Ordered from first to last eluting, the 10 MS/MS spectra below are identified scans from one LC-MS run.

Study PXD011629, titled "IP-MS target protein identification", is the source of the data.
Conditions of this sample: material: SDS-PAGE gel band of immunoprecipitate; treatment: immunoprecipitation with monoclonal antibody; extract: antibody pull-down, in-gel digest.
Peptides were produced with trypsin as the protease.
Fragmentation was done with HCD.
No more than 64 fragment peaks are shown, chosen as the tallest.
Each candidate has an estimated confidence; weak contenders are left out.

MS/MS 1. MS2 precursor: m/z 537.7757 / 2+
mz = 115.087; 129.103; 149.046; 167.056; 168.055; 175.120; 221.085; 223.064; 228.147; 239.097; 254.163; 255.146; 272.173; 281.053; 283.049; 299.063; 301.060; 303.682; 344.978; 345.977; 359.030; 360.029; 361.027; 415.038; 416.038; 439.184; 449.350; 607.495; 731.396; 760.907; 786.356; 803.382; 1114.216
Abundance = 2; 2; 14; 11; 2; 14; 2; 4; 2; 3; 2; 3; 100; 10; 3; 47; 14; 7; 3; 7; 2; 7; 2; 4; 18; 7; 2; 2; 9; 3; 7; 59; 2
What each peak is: {"y1": 175.120, "b2": 228.147, "y2-H2O": 254.163, "y2-NH3": 255.146, "y2": 272.173, "internal PPED": 439.184, "b7-NH3": 786.356, "b7": 803.382}
Potential peptides: {"RAHPPEDPR": "high"}
Observed mass: 1073.537 Da

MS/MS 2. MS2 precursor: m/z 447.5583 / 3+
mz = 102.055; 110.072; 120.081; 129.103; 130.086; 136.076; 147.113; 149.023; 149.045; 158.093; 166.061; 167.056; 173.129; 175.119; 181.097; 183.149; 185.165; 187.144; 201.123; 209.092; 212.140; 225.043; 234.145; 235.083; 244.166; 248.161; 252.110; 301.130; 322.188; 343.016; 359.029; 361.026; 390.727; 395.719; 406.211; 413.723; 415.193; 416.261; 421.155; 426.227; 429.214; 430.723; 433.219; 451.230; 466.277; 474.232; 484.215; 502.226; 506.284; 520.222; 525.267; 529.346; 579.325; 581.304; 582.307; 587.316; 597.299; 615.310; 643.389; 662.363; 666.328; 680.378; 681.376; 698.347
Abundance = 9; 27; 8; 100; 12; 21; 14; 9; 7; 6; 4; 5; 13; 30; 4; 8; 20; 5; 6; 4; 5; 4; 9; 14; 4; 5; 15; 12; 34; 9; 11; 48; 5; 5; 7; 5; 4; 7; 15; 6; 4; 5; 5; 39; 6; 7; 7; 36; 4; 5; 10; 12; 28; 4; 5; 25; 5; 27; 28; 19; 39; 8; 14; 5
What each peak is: {"a1": 102.055, "imm F": 120.081, "y1-NH3": 158.093, "y1": 175.119, "y2": 322.188, "b3": 415.193, "parent-CH4SO³⁺": 426.227, "y3-H2O": 433.219, "y3": 451.230, "a4": 474.232, "b4-H2O": 484.215, "b4": 502.226, "y4": 579.325, "a5": 587.316, "b5-H2O": 597.299, "b5": 615.310, "y5-CH4SO": 662.363, "b6-CH4SO": 698.347}
Potential peptides: {"ERESIM[Oxidation]KEFR": "very high"}
Observed mass: 1339.653 Da

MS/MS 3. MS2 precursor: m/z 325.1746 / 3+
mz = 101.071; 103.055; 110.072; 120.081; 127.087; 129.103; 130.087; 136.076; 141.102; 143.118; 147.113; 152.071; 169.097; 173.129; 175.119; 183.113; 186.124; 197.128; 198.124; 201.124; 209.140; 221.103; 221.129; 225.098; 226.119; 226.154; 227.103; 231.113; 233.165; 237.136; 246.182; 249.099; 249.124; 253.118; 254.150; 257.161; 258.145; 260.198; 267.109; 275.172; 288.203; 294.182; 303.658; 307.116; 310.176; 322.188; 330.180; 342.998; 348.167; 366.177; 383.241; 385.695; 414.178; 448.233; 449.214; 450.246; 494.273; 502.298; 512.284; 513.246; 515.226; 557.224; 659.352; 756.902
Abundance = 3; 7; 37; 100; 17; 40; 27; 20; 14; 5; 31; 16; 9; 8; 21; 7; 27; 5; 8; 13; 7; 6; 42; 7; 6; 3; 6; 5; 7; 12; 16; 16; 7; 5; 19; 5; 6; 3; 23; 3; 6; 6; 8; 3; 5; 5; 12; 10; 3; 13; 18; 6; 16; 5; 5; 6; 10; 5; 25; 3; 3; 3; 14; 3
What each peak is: {"imm H": 110.072, "imm F": 120.081, "y1-H2O": 129.103, "y1-NH3": 130.087, "y1": 147.113, "a2": 186.124, "y2": 246.182, "y5²⁺": 330.180, "internal EHV-H2O": 348.167, "internal EHV": 366.177, "y3": 383.241, "internal FEH": 414.178, "y4-H2O": 494.273, "y4": 512.284, "internal FEHV": 513.246, "internal TFEH": 515.226, "y5": 659.352}
Potential peptides: {"NVTFEHVK": "very high"}
Observed mass: 972.502 Da

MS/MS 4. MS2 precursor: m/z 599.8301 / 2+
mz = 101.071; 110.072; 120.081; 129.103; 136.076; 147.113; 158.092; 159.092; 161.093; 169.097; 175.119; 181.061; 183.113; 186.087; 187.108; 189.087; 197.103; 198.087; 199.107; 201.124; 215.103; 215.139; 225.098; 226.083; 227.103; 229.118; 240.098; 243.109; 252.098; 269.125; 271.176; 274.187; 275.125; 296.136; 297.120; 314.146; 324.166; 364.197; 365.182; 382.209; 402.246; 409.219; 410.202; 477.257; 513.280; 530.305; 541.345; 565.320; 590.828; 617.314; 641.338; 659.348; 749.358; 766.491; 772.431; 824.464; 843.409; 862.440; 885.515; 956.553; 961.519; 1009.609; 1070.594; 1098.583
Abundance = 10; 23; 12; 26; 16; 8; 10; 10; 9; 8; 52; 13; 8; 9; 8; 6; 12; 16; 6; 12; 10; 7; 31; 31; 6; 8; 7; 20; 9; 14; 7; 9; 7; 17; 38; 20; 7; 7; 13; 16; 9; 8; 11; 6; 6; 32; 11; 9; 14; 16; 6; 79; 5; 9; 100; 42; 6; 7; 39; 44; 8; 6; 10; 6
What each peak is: {"a1": 101.071, "y1-NH3": 158.092, "y1": 175.119, "internal NA": 186.087, "b2-H2O": 225.098, "b2-NH3": 226.083, "b2": 243.109, "y2": 274.187, "b3-H2O": 296.136, "b3-NH3": 297.120, "b3": 314.146, "y3": 402.246, "b4-H2O": 409.219, "b4-NH3": 410.202, "y4-NH3": 513.280, "y4": 530.305, "parent-H2O²⁺": 590.828, "y5-H2O": 641.338, "y5": 659.348, "y6": 772.431, "y7": 885.515, "y8": 956.553, "y9": 1070.594}
Potential peptides: {"QNALLEQQVR": "very high"}
Observed mass: 1197.646 Da

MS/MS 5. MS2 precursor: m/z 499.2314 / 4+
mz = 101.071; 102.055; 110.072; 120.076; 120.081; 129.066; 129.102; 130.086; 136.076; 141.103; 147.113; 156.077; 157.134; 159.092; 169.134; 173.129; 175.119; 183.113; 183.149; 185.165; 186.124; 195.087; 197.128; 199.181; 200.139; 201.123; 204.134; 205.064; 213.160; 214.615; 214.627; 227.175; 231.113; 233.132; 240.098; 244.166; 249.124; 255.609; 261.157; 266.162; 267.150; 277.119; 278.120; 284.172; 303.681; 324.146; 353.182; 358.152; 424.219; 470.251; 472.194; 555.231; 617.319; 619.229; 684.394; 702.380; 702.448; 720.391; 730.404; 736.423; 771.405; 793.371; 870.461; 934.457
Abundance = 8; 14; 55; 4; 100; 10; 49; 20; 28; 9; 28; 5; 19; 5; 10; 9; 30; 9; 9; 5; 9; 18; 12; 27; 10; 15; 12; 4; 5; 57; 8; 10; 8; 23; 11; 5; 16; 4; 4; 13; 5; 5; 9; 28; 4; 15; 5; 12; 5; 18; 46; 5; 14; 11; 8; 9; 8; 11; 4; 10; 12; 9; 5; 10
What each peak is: {"imm Q": 101.071, "imm E": 102.055, "imm H": 110.072, "imm F": 120.081, "y1-H2O": 129.102, "y1-NH3": 130.086, "imm Y": 136.076, "y1": 147.113, "imm W": 159.092, "b2": 195.087, "internal GM[Oxidation]": 205.064, "y2-H2O": 266.162, "y2": 284.172, "internal WH": 324.146, "b3": 358.152, "y3": 470.251, "b4": 472.194, "b5-CH4SO": 555.231, "y4": 617.319, "b5": 619.229, "y5": 730.404, "y7-CH4SO": 870.461, "y7": 934.457}
Potential peptides: {"HGYNM[Oxidation]EQALGM[Oxidation]LFWHK": "very high"}
Observed mass: 1992.896 Da

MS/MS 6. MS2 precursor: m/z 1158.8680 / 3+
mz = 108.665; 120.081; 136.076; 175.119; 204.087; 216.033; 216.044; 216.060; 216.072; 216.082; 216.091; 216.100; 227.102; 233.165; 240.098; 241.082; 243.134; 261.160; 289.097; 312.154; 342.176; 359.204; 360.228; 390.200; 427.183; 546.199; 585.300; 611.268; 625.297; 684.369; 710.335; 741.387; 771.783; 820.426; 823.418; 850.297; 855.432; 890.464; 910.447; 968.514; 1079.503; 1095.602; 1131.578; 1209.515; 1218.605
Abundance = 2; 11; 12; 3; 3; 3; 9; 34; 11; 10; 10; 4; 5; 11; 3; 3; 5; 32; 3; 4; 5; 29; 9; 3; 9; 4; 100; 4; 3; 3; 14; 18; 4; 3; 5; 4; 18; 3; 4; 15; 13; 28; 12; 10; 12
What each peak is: {"imm F": 120.081, "imm Y": 136.076, "y1": 175.119, "internal PE": 227.102, "a2": 233.165, "internal LE": 243.134, "b2": 261.160, "internal C[Carbamidomethyl]Q": 289.097, "internal VPD": 312.154, "y3-NH3": 342.176, "y3": 359.204, "b3": 360.228, "internal FLE": 390.200, "internal C[Carbamidomethyl]QEQ": 546.199, "y5": 585.300, "y6": 684.369, "y7": 741.387, "y8": 855.432, "y9": 968.514, "y10": 1131.578, "b10": 1209.515, "y11": 1218.605}
Potential peptides: {"FLVPDM[Oxidation]M[Oxidation]DDIC[Carbamidomethyl]QEQFLELSYLNGVPEPSR": "high"}
Observed mass: 3473.582 Da

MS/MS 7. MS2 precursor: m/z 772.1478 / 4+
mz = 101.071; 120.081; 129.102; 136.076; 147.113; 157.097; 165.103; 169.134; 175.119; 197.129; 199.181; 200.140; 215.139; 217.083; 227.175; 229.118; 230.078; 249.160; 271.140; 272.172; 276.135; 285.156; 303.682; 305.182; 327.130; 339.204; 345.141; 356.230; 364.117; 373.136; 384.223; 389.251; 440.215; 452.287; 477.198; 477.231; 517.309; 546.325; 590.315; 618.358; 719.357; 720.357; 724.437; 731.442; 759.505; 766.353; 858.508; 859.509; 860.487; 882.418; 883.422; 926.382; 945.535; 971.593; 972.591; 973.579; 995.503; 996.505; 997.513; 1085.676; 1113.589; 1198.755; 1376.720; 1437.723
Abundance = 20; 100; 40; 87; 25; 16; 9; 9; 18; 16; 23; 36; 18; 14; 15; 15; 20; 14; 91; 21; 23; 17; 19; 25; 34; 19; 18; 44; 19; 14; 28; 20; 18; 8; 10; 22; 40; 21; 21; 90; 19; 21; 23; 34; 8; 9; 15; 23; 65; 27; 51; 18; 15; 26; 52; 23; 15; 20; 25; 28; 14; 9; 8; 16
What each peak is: {"imm F": 120.081, "a2": 129.102, "imm Y": 136.076, "y1": 147.113, "b2": 157.097, "internal IT-H2O": 197.129, "internal II-CO": 199.181, "internal KA": 200.140, "internal IT": 215.139, "internal DT": 217.083, "internal II": 227.175, "internal ID": 229.118, "b3": 271.140, "internal GNI": 285.156, "a4": 356.230, "internal DTM[Oxidation]": 364.117, "b4": 384.223, "y4": 389.251, "y6": 517.309, "y7": 618.358, "y8": 731.442, "y9": 860.487, "y19-H2O²⁺": 997.513, "y21²⁺": 1113.589, "y14": 1437.723}
Potential peptides: {"VGNIIDTM[Oxidation]ITDAFLKADDYIEITGAGGKK": "high"}
Observed mass: 3084.562 Da

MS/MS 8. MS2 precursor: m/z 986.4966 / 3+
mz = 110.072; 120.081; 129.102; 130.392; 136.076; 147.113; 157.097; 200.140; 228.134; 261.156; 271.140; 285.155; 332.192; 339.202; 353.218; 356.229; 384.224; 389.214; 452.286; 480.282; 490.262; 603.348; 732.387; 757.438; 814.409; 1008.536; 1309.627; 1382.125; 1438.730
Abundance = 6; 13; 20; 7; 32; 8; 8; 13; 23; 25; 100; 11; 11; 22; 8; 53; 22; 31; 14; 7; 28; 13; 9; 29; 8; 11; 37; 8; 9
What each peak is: {"imm F": 120.081, "a2": 129.102, "imm Y": 136.076, "y1": 147.113, "b2": 157.097, "internal KA": 200.140, "internal NI": 228.134, "y3": 261.156, "b3": 271.140, "internal GNI": 285.155, "y4": 332.192, "a4": 356.229, "b4": 384.224, "y5": 389.214, "b5-NH3": 480.282, "y6": 490.262, "y7": 603.348, "y8": 732.387, "y10": 1008.536, "y13": 1309.627}
Potential peptides: {"VGNIIDTM[Oxidation]ITDAFLKADDYIEITGAGGK": "high"}
Observed mass: 2956.468 Da

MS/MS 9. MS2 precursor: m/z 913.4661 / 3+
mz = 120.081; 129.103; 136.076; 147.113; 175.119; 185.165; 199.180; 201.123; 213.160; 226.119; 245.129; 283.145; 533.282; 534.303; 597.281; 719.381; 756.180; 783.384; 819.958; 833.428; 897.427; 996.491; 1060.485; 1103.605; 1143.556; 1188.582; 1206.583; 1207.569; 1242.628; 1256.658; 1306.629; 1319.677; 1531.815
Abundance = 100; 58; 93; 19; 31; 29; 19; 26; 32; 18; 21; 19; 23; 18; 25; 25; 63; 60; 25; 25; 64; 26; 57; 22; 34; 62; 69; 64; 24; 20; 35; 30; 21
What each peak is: {"imm F": 120.081, "imm Y": 136.076, "y1": 175.119, "a2": 185.165, "internal SI": 201.123, "b2": 213.160, "y4-CH4SO": 533.282, "y4": 597.281, "y6-CH4SO": 719.381, "y6": 783.384, "y7-CH4SO": 833.428, "y7": 897.427, "y8-CH4SO": 996.491, "y8": 1060.485, "y9-CH4SO": 1143.556, "b10-H2O": 1188.582, "b10": 1206.583, "y9": 1207.569, "y10-CH4SO": 1242.628, "y10": 1306.629, "b11": 1319.677, "b13": 1531.815}
Potential peptides: {"VLIKEEEYDSIIVFYNSVFM[Oxidation]QR": "high"}
Observed mass: 2737.376 Da

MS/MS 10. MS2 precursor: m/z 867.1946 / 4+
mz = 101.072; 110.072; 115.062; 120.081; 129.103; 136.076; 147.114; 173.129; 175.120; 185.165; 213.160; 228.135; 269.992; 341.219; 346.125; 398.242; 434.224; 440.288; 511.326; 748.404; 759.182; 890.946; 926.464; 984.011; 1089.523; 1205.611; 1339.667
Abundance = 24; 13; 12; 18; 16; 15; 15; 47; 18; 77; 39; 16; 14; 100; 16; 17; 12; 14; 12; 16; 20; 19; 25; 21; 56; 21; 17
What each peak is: {"imm Q": 101.072, "imm H": 110.072, "y1-H2O": 129.103, "y1": 147.114, "a2": 185.165, "b2": 213.160, "internal VQ": 228.135, "b3": 341.219, "internal TED": 346.125, "internal VQVA": 398.242, "y4": 434.224, "b4": 440.288, "b5": 511.326, "y6": 748.404, "y16²⁺": 890.946, "y17²⁺": 926.464, "y9": 1089.523, "y11": 1339.667}
Potential peptides: {"IVQVAQAM[Oxidation]SLTEDVLAAALADHLPEDKWSAEK": "high"}
Observed mass: 3464.749 Da